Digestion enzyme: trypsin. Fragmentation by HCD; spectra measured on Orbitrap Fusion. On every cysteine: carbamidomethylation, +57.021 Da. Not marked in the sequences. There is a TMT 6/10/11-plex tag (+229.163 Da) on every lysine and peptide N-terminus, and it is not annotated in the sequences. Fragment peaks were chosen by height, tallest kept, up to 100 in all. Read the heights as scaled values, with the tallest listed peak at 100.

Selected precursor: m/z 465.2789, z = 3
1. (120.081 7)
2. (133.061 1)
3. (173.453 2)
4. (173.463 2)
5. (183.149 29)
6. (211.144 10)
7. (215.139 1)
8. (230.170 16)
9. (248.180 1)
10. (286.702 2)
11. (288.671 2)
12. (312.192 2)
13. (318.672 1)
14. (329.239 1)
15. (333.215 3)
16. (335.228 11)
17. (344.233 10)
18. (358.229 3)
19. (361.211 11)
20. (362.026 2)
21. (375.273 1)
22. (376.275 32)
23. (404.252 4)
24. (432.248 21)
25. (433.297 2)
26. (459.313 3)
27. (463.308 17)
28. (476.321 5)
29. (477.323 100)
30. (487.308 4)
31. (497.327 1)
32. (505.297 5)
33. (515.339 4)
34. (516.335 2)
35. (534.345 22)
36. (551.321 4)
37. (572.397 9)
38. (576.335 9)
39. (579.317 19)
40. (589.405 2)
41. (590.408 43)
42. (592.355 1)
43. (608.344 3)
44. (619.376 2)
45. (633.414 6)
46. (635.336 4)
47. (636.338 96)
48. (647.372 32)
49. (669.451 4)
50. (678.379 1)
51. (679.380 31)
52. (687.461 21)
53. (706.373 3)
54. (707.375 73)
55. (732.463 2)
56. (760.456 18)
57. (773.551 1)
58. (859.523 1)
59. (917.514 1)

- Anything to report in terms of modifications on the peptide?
  Nope.

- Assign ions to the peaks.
  y1 +K 376.275, y2 +T 477.323, y3 +L 590.408, y4 +P 687.461, y4^2+ 344.233, b1 +M 361.211, b2 +A 432.248, b3 +F 579.317, b4 +G 636.338, b5 +A 707.375, b7 +PL 917.514, y2-H2O 459.313, y3-H2O 572.397, y3-H2O^2+ 286.702, y4-H2O 669.451, y4-H2O^2+ 335.228, a1 333.215, a2 404.252, a3 551.321, a4 608.344, a5 679.380, int. PL-CO 183.149, int. PL 211.144, int. LT 215.139, int. PLT 312.192, immonium F 120.081, intact tag 230.170

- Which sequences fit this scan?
  1. MAFGAPLTK - high, 99%
Probable co-eluting peptide: QFAALVASK (3+, m/z 464.96): y2 463.308, b2 505.297, y3 534.345, b3 576.335, y4 633.414, b4 647.372, b5 760.456, b6 859.523